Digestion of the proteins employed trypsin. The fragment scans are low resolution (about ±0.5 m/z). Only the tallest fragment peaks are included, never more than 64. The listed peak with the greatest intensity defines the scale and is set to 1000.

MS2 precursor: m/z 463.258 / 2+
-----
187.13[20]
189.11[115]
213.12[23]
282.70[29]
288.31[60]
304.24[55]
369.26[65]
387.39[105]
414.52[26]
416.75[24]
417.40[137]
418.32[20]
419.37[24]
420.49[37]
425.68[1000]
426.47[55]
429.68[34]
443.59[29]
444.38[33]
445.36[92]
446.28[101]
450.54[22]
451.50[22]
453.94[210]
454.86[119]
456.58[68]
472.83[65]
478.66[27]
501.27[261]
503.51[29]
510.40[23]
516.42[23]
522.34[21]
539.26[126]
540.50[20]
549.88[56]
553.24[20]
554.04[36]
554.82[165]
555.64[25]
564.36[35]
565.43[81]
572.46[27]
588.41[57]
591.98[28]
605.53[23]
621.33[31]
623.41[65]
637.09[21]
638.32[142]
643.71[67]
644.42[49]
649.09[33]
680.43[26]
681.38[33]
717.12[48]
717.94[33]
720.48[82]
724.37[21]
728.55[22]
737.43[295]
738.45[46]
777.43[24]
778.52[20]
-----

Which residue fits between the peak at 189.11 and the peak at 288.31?
The observed gap, 99.20, agrees with the residue mass of valine (V), 99.07.

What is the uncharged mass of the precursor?
Mass (neutral) 924.501 Da, computed as (m/z − 1.00728) × 2.

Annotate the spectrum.
- 189.11: y2
- 288.31: y3
- 387.39: y4
- 501.27: y5
- 572.46: y6
- 539.26: b6
- 638.32: b7
- 737.43: b8
- 522.34: b6-17
- 621.33: b7-17
- 720.48: b8-17
- 738.45: b8 isotope

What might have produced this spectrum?
GPQAANVVLG - very high, 99%

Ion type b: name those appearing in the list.
b6, b7 and b8.

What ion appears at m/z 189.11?
mz=189.11; ion=y2; description=the last 2 residues (LG), charge 1+

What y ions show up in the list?
y2, y3, y4, y5 and y6.